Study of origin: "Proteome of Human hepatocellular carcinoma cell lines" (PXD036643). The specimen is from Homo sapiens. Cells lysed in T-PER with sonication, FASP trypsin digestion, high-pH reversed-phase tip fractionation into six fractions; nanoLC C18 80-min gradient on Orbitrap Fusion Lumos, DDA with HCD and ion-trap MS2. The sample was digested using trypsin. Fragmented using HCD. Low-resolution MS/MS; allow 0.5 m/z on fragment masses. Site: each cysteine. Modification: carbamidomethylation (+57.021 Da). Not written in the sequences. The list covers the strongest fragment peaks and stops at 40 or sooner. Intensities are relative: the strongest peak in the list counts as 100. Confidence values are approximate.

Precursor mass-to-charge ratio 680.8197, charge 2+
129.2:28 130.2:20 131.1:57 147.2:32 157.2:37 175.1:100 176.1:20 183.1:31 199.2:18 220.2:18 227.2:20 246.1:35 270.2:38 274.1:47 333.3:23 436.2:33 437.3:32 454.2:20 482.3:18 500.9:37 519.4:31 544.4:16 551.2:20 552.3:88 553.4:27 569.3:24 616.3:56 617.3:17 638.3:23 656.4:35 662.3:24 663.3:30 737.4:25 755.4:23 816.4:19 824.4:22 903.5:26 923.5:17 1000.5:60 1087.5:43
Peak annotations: 147.2 y1; 333.3 y3; 519.4 y5; 656.4 y6; 816.4 y7; 903.5 y8; 1000.5 y9; 500.9 y9^2+; 1087.5 y10; 544.4 y10^2+; 274.1 b2; 638.3 y6-H2O; 824.4 b7-H2O; 246.1 a2 or y2
ID: LCSPSCHSVSVK
Probability: 99%
Other candidates: n/a
Monoisotopic mass: 1359.6275 Da | Share of listed intensity explained: 35% | Bonds covered: 8 of 11 | Source protein: Protein mono-ADP-ribosyltransferase PARP4 (PARP4, Q9UKK3) | Residues: 1046-1057 | Organism: Homo sapiens